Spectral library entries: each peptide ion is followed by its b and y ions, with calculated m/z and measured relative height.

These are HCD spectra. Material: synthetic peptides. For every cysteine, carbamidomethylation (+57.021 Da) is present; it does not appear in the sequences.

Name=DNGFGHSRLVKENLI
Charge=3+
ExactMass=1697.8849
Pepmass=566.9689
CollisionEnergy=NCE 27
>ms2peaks
132.102 161 (y1)
230.077 322 (b2)
245.186 64 (y2)
287.099 193 (b3)
536.330 97 (y9^2)
542.270 32 (b10^2)
604.859 129 (y10^2)
616.366 32 (y5)
633.370 612 (y11^2)
706.904 258 (y12^2)
727.860 129 (b13^2)
735.415 999 (y13^2)
784.402 193 (b14^2)
//

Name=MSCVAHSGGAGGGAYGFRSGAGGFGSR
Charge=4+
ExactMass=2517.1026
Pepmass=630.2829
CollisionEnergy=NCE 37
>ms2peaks
175.119 120 (y1)
219.080 90 (b2)
319.172 40 (y3)
379.110 20 (b3)
440.214 40 (y13^3)
476.241 30 (y10^2)
523.262 30 (y5)
549.776 40 (y11^2)
578.286 340 (y12^2)
580.284 80 (y6)
657.305 140 (y22^3)
659.818 360 (y13^2)
680.984 50 (y23^3)
686.275 20 (b6)
695.337 110 (y14^2)
708.342 100 (y8)
714.007 10 (y24^3)
723.847 130 (y15^2)
752.358 150 (y16^2)
767.351 60 (y25^3)
780.869 380 (y17^2)
795.374 130 (y9)
796.361 140 (y26^3)
816.387 80 (y18^2)
844.898 160 (y19^2)
873.409 559 (y20^2)
887.350 40 (b9)
916.925 999 (y21^2)
958.387 10 (b10)
985.454 240 (y22^2)
1020.973 170 (y23^2)
1070.507 20 (y24^2)
//

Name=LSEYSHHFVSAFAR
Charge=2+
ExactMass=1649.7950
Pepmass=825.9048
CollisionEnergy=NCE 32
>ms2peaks
175.119 220 (y1)
201.123 110 (b2)
246.156 60 (y2)
330.166 100 (b3)
393.224 60 (y3)
464.262 90 (y4)
467.748 170 (y8^2)
536.278 220 (y9^2)
551.294 280 (y5)
579.794 80 (y10^2)
650.362 320 (y6)
661.325 210 (y11^2)
717.320 200 (b6)
725.847 120 (y12^2)
769.363 190 (y13^2)
797.430 859 (y7)
854.379 150 (b7)
934.489 999 (y8)
1001.448 100 (b8)
1071.548 240 (y9)
1100.516 50 (b9)
1158.580 240 (y10)
1321.644 40 (y11)
1405.654 30 (b12)
1450.686 20 (y12)
1476.691 20 (b13)
//

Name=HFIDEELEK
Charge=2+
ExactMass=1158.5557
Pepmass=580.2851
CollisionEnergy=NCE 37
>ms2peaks
147.113 539 (y1)
276.155 270 (y2)
285.135 999 (b2)
389.239 280 (y3)
398.219 130 (b3)
513.246 240 (b4)
518.282 130 (y4)
642.288 280 (b5)
647.325 160 (y5)
762.352 190 (y6)
771.331 669 (b6)
875.436 290 (y7)
884.415 200 (b7)
1013.457 60 (b8)
1022.504 280 (y8)
//

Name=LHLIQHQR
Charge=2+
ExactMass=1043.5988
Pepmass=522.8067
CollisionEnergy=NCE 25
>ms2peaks
175.119 120 (y1)
251.150 809 (b2)
303.178 80 (y2)
364.234 350 (b3)
397.735 50 (y6^2)
440.236 110 (y3)
466.265 689 (y7^2)
477.318 90 (b4)
568.295 260 (y4)
605.377 90 (b5)
681.379 380 (y5)
742.436 50 (b6)
794.463 999 (y6)
//

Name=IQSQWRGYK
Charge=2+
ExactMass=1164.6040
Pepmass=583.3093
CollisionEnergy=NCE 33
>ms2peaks
147.113 90 (y1)
242.150 190 (b2)
310.176 20 (y2)
329.182 30 (b3)
367.198 40 (y3)
462.738 60 (y7^2)
510.257 10 (b8^2)
523.299 50 (y4)
526.767 140 (y8^2)
709.378 140 (y5)
799.421 10 (b6)
837.437 120 (y6)
856.442 20 (b7)
924.469 999 (y7)
1019.506 40 (b8)
1052.527 190 (y8)
//

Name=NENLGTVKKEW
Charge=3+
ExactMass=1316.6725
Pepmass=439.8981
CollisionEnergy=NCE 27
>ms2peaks
205.097 100 (y1)
244.093 120 (b2)
295.668 40 (y4^2)
334.140 10 (y2)
345.203 70 (y5^2)
358.136 10 (b3)
395.727 160 (y6^2)
424.237 999 (y7^2)
462.235 70 (y3)
480.779 430 (y8^2)
537.801 470 (y9^2)
590.330 110 (y4)
602.322 250 (y10^2)
689.398 50 (y5)
790.446 40 (y6)
847.467 150 (y7)
960.551 10 (y8)
//

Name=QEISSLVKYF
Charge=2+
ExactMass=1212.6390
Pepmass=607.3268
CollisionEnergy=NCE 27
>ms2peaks
166.086 733 (y1)
258.108 644 (b2)
329.150 644 (y2)
371.193 200 (b3)
457.245 843 (y3)
524.787 178 (b9^2)
556.313 400 (y4)
658.341 111 (b6)
669.397 244 (y5)
756.429 511 (y6)
757.409 200 (b7)
843.461 999 (y7)
956.545 533 (y8)
1048.567 89 (b9)
//